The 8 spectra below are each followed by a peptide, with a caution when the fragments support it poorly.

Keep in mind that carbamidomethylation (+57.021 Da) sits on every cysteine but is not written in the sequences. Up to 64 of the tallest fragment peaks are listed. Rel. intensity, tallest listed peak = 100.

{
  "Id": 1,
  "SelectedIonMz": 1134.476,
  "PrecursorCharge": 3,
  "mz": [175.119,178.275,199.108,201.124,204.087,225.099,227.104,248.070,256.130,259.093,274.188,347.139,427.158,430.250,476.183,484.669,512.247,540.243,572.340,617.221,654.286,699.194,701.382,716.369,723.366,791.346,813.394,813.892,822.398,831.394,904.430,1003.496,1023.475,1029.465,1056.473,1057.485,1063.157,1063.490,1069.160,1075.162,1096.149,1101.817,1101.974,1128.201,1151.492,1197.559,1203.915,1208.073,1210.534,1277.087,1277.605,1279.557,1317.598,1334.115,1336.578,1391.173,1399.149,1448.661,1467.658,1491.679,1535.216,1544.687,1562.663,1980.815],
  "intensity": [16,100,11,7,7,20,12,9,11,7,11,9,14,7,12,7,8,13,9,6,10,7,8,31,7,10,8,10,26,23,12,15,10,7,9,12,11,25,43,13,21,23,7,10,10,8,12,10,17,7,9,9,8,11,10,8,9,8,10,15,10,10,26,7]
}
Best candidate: HSSDINHLVTQGRES[+79.9663]PEGS[+79.9663]YTDDANQEVR
Est. probability: 0.70
Not ruled out: HSSDINHLVTQGRES[+79.9663]PEGSYT[+79.9663]DDANQEVR, 0.30
The site of the modification is ambiguous.
Neutral mass: 3400.406 Da
Identified fragments (best match): y1 = 175.119; b2 = 225.099; y2 = 274.188; b4 = 427.158; a5 = 512.247; b5 = 540.243; b6 = 654.286; y6 = 716.369; b13^2 = 723.366; b7 = 791.346; y7-H2O = 813.394; b15-H3PO4^2 = 822.398; y7 = 831.394; b8 = 904.430; b9 = 1003.496; y9-H2O = 1029.465; prec-H3PO4^3 = 1101.817; y10 = 1210.534; y11-H3PO4 = 1279.557; y12-H3PO4 = 1336.578; y14-H3PO4 = 1562.663

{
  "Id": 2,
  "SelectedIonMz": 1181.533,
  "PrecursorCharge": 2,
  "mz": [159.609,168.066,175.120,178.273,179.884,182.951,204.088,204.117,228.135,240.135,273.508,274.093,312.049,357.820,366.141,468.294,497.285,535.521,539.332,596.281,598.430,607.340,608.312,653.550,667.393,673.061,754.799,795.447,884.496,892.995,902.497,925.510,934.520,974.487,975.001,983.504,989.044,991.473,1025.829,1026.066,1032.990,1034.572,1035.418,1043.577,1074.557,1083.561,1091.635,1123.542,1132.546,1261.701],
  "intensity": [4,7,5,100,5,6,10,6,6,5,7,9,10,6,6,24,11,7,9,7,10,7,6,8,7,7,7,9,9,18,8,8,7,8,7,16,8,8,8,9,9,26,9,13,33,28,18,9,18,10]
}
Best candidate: unknown
Neutral mass: 2361.051 Da

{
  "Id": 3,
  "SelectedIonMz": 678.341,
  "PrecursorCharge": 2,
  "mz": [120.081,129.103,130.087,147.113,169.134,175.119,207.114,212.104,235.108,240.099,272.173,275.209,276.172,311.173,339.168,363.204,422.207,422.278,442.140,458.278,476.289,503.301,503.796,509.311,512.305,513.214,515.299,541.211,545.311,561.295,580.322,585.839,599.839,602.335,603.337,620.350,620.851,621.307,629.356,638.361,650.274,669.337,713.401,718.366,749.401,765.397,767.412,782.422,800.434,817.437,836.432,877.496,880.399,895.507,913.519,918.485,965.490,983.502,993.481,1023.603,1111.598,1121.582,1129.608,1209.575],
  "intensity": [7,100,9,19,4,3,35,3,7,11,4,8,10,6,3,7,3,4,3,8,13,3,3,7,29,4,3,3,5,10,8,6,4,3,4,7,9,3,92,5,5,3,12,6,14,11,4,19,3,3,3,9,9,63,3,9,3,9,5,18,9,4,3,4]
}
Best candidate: SFKLS[+79.9663]GFSFKK
Est. probability: 0.98
Theoretical neutral mass: 1354.6686 Da
Intensity explained: 78%
Backbone bonds with an ion: 8 of 10
Neutral mass: 1354.667 Da
Identified fragments: F immonium = 120.081; y1-H2O = 129.103; y1-NH3 = 130.087; y1 = 147.113; a2 = 207.114; b2 = 235.108; y2 = 275.209; int(FK) = 276.172; b3 = 363.204; y3 = 422.278; b4-H2O = 458.278; b4 = 476.289; y4 = 509.311; y9-H3PO4^2 = 512.305; b5-H3PO4 = 545.311; y9^2 = 561.295; y10-H3PO4^2 = 585.839; b6-H3PO4 = 602.335; prec-H3PO4^2 = 629.356; prec-H2O^2 = 669.337; y6 = 713.401; b7-H3PO4 = 749.401; y7-H3PO4 = 782.422; b8-H3PO4 = 836.432; y7 = 880.399; y8-H3PO4 = 895.507; b9-H3PO4 = 983.502; y8 = 993.481; y9-H3PO4 = 1023.603; b10-H3PO4 = 1111.598; y9 = 1121.582; b10 = 1209.575

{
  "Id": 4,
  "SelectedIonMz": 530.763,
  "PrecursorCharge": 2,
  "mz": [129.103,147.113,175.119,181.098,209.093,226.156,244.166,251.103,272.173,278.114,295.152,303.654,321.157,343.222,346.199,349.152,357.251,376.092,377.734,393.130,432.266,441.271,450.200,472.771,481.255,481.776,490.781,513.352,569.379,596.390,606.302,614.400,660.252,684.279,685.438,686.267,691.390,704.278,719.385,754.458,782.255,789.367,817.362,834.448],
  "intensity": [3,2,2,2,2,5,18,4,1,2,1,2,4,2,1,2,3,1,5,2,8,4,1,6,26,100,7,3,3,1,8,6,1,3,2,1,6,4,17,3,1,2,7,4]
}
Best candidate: none found
Neutral mass: 1059.511 Da

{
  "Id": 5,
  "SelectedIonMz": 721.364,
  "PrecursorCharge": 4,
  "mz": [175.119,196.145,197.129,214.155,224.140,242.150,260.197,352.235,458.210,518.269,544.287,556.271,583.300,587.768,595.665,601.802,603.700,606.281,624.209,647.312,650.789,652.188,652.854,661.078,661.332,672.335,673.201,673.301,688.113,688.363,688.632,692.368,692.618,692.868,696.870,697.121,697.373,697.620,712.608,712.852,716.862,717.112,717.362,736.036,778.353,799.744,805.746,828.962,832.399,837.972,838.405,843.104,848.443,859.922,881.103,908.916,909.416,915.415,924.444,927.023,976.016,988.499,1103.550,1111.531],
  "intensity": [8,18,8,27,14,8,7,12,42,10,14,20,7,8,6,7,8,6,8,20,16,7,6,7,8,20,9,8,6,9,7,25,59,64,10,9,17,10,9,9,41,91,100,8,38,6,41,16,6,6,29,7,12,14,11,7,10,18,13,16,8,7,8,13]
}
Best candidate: not identified
Neutral mass: 2881.427 Da

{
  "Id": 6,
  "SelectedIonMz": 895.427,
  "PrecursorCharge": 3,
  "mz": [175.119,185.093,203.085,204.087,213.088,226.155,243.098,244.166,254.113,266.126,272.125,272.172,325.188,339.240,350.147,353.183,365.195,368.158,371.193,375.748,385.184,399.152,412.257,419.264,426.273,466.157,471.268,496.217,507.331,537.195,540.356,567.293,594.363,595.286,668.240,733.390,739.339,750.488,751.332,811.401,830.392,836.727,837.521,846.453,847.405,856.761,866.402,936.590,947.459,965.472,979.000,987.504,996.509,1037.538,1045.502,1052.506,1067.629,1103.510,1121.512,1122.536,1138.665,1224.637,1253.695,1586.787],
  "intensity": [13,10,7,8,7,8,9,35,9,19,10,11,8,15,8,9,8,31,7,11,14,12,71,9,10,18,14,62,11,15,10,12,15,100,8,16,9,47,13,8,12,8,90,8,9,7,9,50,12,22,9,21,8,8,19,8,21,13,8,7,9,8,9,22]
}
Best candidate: TEHQVPSSVSS[+79.9663]PDDAMVSPLKPAPK
Est. probability: 0.95
Theoretical neutral mass: 2683.2564 Da
Intensity explained: 72%
Backbone bonds with an ion: 16 of 24
Neutral mass: 2683.259 Da
Identified fragments: int(PS) = 185.093; int(AM) = 203.085; b2-H2O = 213.088; y2-H2O = 226.155; y2 = 244.166; int(PSS-H2O) = 254.113; int(HQ) = 266.126; int(PSS) = 272.125; int(QVP) = 325.188; int(PLK) = 339.240; b3-H2O = 350.147; int(HQV) = 365.195; b3 = 368.158; int(VPSS) = 371.193; y7^2 = 375.748; int(PDDA) = 399.152; y4 = 412.257; y8^2 = 419.264; int(SPLK) = 426.273; b4 = 496.217; int(PLKPA) = 507.331; y5 = 540.356; a5 = 567.293; b5 = 595.286; y14^2 = 733.390; y7 = 750.488; y8 = 837.521; b8 = 866.402; y9 = 936.590; b9-H2O = 947.459; b9 = 965.472; y20-H3PO4^2 = 996.509; y20^2 = 1045.502; b10 = 1052.506; y10 = 1067.629; y11 = 1138.665; y12 = 1253.695

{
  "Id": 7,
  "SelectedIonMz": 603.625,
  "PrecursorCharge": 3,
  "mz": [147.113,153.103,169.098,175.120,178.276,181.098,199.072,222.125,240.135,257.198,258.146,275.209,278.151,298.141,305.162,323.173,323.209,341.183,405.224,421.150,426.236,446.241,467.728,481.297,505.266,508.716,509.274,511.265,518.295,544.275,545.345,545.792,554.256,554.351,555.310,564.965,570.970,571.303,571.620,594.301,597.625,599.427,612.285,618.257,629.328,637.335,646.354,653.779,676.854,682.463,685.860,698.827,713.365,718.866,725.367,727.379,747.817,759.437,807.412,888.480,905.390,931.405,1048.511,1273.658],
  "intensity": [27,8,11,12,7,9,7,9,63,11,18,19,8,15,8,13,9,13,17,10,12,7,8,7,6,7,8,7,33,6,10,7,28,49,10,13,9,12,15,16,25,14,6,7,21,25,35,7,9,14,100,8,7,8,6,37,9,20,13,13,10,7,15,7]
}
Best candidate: EKT[+79.9663]PPKCEIQGNSLK
Est. probability: 0.99
Theoretical neutral mass: 1807.8540 Da
Intensity explained: 52%
Backbone bonds with an ion: 9 of 14
Neutral mass: 1807.853 Da
Identified fragments: y1 = 147.113; b2-H2O = 240.135; b2 = 258.146; int(PPK) = 323.209; b3-H3PO4 = 341.183; b3-H2O = 421.150; y5 = 518.295; prec-H3PO4^3 = 570.970; prec-H3PO4^3 M+1 = 571.303; prec-H2O^3 = 597.625; int(PPKCE) = 612.285; y6-NH3 = 629.328; y11^2 = 637.335; y6 = 646.354; y12-H2O^2 = 676.854; y12^2 = 685.860; int(PPKCEI) = 725.367; y13-H3PO4^2 = 727.379; y7 = 759.437; y8 = 888.480; y9 = 1048.511; y11 = 1273.658

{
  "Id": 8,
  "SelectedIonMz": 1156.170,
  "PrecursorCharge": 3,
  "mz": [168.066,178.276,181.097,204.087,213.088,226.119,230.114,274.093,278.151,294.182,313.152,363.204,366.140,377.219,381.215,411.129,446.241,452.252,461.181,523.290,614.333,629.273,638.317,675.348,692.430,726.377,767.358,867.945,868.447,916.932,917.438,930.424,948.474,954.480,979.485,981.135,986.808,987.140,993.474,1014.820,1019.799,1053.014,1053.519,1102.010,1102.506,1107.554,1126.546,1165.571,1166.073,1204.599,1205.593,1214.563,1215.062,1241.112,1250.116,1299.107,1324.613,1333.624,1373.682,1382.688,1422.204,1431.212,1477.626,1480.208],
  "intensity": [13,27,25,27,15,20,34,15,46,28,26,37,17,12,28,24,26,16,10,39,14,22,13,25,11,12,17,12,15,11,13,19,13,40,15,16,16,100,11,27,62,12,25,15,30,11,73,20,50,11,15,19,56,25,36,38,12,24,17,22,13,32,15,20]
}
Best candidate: TQT[+79.9663]PPVS[+79.9663]PAPQPTEERLPSS[+79.9663]PVYEDAASFK
Est. probability: 0.85
Not ruled out: TQT[+79.9663]PPVS[+79.9663]PAPQPTEERLPS[+79.9663]SPVYEDAASFK, 0.15
The site of the modification is ambiguous.
Theoretical neutral mass: 3465.4820 Da
Intensity explained: 40%
Backbone bonds with an ion: 13 of 29
Neutral mass: 3465.488 Da
Identified fragments (best match): b2-NH3 = 213.088; int(PQ) = 226.119; b2 = 230.114; y2 = 294.182; b3-H3PO4 = 313.152; y3-H2O = 363.204; y3 = 381.215; b3 = 411.129; y4 = 452.252; int(PPVS[+79.9663]) = 461.181; y5 = 523.290; int(PPVS[+79.9663]PA) = 629.273; y6 = 638.317; int(PTEERL) = 726.377; y7 = 767.358; y8 = 930.424; y19-H3PO4^2 = 1053.014; y19-H3PO4^2 M+1 = 1053.519; y19^2 = 1102.010; y19^2 M+1 = 1102.506; y10 = 1126.546; y21-H3PO4^2 = 1165.571; y21-H3PO4^2 M+1 = 1166.073; y21^2 = 1214.563; y13 = 1477.626

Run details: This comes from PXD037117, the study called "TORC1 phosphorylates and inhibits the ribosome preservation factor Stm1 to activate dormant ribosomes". Species listed for the study: Saccharomyces cerevisiae and Homo sapiens. Acquisition was done on Orbitrap Fusion Lumos.